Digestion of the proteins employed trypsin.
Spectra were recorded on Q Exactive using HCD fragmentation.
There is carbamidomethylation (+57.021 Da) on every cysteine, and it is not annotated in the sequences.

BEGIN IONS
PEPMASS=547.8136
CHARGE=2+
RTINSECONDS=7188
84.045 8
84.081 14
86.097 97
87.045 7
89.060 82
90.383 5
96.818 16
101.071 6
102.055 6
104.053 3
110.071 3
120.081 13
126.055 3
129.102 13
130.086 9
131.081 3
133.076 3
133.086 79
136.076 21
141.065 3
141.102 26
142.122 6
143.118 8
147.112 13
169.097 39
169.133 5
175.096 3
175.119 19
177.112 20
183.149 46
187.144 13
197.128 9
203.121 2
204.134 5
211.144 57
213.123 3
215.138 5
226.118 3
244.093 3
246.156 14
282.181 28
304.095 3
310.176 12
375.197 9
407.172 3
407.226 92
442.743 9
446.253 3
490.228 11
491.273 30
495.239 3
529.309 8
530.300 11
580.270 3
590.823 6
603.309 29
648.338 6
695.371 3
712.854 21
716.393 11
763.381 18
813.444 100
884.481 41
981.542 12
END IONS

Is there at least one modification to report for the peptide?
No modification to report.

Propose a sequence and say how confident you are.
LPAPILDEAR (very high)

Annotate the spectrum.
mz,ion
813.44,y_7
86.10,Imm-L/I
407.23,y_7++
211.14,b_2
183.15,a_2
884.48,y_8
169.10,internal PA
491.27,y_9++
603.31,y_5
282.18,b_3
141.10,internal PA-CO
175.12,y_1
246.16,y_2
981.54,y_9
716.39,y_6
490.23,y_4
442.74,y_8++
375.20,y_3
84.05,Imm-E-H2O
102.06,Imm-E